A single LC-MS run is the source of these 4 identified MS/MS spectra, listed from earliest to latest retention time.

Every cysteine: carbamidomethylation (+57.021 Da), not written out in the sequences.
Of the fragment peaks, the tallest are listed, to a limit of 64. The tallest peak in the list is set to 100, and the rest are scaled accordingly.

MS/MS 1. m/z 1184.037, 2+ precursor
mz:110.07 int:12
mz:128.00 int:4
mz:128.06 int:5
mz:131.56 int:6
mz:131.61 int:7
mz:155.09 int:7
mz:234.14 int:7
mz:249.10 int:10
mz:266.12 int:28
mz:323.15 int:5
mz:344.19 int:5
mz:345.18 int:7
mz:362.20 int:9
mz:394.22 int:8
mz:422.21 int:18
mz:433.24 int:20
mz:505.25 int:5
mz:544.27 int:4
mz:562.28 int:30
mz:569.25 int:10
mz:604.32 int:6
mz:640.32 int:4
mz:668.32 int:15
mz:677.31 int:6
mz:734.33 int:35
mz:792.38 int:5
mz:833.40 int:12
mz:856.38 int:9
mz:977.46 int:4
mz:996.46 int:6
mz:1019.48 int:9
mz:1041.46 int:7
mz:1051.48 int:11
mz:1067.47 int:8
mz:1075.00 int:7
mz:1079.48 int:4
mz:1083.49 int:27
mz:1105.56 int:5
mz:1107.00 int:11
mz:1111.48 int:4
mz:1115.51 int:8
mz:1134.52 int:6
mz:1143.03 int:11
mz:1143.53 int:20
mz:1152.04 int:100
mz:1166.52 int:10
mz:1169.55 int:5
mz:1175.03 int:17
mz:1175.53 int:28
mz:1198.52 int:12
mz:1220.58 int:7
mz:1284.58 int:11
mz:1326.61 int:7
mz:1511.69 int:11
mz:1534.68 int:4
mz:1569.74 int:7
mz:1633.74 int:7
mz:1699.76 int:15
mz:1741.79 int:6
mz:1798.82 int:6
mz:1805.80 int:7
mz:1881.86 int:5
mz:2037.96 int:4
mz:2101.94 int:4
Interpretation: HQGVM(ox)VGMGQKDSYVGDEAQSK
Certainty: very high
Mods: oxidation on M5; Bond coverage: 18 of 21
Peak labels:
  1152.04 parent-CH4SO++
  734.33 y7+
  562.28 y5+
  266.12 b2+
  1175.53 parent-NH3++
  1083.49 y10+
  433.24 y4+
  422.21 b4+
  1175.03 parent-H2O++
  1699.76 y16+
  668.32 b6+
  1198.52 y11+
  833.40 y8+
  110.07 immonium H
  1107.00 y21-NH3++
  1051.48 y20++
  1284.58 b12+
  1511.69 y14+
  569.25 b5+
  249.10 b2-NH3+
  362.20 y3+
  856.38 b8+
  1019.48 y20-CH4SO++
  1067.47 b20++
  1115.51 y21++
  394.22 a4+
  1633.74 b15+
  1326.61 y12+
  1805.80 b17+
  1220.58 b12-CH4SO+
  1041.46 b10+
  1569.74 b15-CH4SO+
  345.18 y3-NH3+
  234.14 y2+
  604.32 b6-CH4SO+
  996.46 y9+
  1741.79 b17-CH4SO+
  677.31 y6+
  1798.82 y17+
  344.19 y3-H2O+
  1169.55 b11+
  505.25 b5-CH4SO+
  792.38 b8-CH4SO+
  1105.56 b11-CH4SO+
  1881.86 y18-CH4SO+
  323.15 b3+
  2101.94 y20+
  544.27 y5-H2O+
  640.32 a6+
  977.46 b10-CH4SO+
  2037.96 y20-CH4SO+
  1534.68 b14+

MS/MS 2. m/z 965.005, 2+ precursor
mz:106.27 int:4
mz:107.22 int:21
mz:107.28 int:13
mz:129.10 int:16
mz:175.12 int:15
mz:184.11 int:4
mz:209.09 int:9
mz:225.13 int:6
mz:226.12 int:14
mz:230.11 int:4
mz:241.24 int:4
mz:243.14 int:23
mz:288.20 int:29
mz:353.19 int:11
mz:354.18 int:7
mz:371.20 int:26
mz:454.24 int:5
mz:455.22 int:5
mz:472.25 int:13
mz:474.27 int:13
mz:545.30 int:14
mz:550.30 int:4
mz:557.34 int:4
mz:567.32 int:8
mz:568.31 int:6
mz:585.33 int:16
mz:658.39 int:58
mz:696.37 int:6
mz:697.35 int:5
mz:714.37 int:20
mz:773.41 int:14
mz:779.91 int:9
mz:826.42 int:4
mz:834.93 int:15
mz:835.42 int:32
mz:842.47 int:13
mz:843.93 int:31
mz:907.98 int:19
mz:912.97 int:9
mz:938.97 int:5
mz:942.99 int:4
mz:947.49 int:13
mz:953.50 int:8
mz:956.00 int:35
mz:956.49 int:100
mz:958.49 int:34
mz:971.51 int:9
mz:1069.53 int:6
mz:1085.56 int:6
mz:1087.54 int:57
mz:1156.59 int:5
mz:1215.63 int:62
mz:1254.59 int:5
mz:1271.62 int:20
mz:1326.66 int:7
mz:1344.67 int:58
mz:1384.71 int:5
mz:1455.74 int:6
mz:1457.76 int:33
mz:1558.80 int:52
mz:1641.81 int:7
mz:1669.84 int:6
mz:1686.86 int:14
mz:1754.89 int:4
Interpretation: NKQTLEKENADLAGELR
Certainty: very high
Mods: none; Bond coverage: 15 of 16
Peak labels:
  956.49 parent-NH3++
  1215.63 y11+
  1344.67 y12+
  658.39 y6+
  1087.54 y10+
  1558.80 y14+
  956.00 parent-H2O++
  958.49 y9+
  1457.76 y13+
  835.42 y15-NH3++
  843.93 y15++
  288.20 y2+
  371.20 b3+
  243.14 b2+
  1271.62 b11+
  714.37 b6+
  907.98 y16++
  585.33 b5+
  834.93 y15-H2O++
  175.12 y1+
  226.12 b2-NH3+
  1686.86 y15+
  545.30 y5+
  773.41 y7+
  472.25 b4+
  474.27 y4+
  842.47 b7+
  353.19 b3-H2O+
  779.91 y14++
  971.51 b8+
  567.32 b5-H2O+
  953.50 b8-H2O+
  1641.81 b15+
  354.18 b3-NH3+
  1326.66 y12-H2O+
  1669.84 y15-NH3+
  1085.56 b9+
  696.37 b6-H2O+
  1069.53 y10-H2O+
  568.31 b5-NH3+
  1455.74 b13+
  225.13 b2-H2O+
  455.22 b4-NH3+
  1384.71 b12+
  454.24 b4-H2O+
  1156.59 b10+
  697.35 b6-NH3+
  1254.59 b11-NH3+
  557.34 a5+
  1754.89 b16+
  230.11 QT internal

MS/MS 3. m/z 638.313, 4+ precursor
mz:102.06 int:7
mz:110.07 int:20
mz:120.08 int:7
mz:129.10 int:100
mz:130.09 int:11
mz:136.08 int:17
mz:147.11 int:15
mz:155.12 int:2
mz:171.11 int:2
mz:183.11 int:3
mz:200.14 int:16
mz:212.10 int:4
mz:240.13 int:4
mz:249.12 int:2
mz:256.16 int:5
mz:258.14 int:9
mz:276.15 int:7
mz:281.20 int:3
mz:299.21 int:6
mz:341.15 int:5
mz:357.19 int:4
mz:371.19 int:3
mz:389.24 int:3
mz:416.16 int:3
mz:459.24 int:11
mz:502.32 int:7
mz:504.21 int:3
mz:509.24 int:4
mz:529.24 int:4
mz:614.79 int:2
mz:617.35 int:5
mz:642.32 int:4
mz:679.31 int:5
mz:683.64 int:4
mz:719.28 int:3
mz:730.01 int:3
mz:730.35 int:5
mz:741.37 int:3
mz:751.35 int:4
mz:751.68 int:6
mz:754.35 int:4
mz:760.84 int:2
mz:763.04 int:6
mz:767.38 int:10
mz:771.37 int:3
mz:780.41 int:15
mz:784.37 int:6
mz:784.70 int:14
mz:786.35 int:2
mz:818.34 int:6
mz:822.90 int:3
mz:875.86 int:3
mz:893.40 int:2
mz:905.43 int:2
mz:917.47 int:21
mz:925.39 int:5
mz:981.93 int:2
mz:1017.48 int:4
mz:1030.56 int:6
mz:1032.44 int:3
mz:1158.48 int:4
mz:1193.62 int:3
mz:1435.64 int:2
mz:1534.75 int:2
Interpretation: AKVAM(ox)SHFEPNEYIHYDLLEK
Certainty: very high
Mods: oxidation on M5; Bond coverage: 14 of 20
Peak labels:
  129.10 y1-H2O+
  917.47 y7+
  110.07 immonium H
  136.08 immonium Y
  200.14 b2+
  780.41 y6+
  147.11 y1+
  784.70 y19+++ iso1
  459.24 y7++
  130.09 y1-NH3+
  767.38 y12++
  258.14 y2-H2O+
  276.15 y2+
  120.08 immonium F
  502.32 y4+
  102.06 immonium E
  751.68 y18+++ iso1
  784.37 y19+++
  1030.56 y8+
  299.21 b3+
  617.35 y5+
  341.15 EPN internal
  679.31 b12++
  1017.48 b9+
  751.35 y18+++
  754.35 PNEYIH internal
  509.24 b9++
  683.64 b17+++
  212.10 PN internal
  529.24 IHYD internal
  183.11 b2-NH3+
  822.90 y13-H2O++
  389.24 y3+
  416.16 HYD internal
  281.20 b3-H2O+
  371.19 b7++
  741.37 b7+
  504.21 PNEY internal
  1193.62 y9+
  614.79 b11++
  171.11 VA internal
  905.43 y14++
  760.84 b13++

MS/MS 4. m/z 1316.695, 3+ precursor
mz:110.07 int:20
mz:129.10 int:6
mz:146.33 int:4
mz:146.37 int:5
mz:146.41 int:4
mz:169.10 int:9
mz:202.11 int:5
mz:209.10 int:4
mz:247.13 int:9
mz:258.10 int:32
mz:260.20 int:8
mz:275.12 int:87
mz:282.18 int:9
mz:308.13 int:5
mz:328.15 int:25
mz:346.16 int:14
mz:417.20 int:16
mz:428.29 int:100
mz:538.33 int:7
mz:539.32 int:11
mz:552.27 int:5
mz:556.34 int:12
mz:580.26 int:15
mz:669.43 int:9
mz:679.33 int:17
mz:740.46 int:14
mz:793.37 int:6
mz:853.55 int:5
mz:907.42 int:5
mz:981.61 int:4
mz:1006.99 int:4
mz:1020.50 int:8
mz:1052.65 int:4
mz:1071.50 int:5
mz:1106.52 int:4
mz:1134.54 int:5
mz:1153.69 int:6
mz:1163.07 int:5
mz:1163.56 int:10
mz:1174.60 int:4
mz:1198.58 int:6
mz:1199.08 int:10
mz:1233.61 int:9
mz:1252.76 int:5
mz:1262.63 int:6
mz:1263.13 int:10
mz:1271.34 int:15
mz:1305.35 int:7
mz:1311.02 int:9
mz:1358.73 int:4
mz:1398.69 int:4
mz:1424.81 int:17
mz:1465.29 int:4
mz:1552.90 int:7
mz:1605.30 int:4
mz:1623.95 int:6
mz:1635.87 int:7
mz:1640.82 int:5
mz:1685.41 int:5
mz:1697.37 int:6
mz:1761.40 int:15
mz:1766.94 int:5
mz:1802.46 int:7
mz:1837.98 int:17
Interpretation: HHAAYVNNLNVTEEKYQEALAKGDVTAQIALQPALK
Certainty: very high
Mods: none; Bond coverage: 24 of 35
Peak labels:
  428.29 y4+
  275.12 b2+
  328.15 b3-H2O+
  110.07 immonium H
  679.33 b6+
  1424.81 y14+
  417.20 b4+
  580.26 b5+
  346.16 b3+
  740.46 y7+
  556.34 y5+
  539.32 y5-NH3+
  1263.13 b22++ iso1
  1199.08 b21++ iso1
  1163.56 b20++ iso1
  1311.02 parent-NH3+++
  669.43 y6+
  1233.61 b11+
  282.18 PAL internal
  169.10 PA internal
  247.13 a2+
  1020.50 b9+
  260.20 y2+
  1552.90 y15+
  129.10 y1-H2O+
  1153.69 y11+
  793.37 b7+
  1623.95 y16+
  1198.58 b21++
  1262.63 b22++
  1252.76 y12+
  853.55 y8+
  907.42 b8+
  1163.07 b20++
  1134.54 b10+
  552.27 a5+
  209.10 b4++
  1106.52 b19++
  1052.65 y10+
  981.61 y9+

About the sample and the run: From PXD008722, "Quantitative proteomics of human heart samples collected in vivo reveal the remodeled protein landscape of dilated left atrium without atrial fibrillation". The sample was taken from Homo sapiens. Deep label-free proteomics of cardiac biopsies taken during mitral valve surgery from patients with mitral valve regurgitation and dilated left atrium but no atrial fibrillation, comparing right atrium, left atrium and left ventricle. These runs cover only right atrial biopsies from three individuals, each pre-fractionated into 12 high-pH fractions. Experimental condition: material: right atrium biopsy; clinical group: mitral valve regurgitation; fraction: 3. The proteins were cleaved with trypsin. The instrument was Q Exactive, and the fragmentation method was HCD.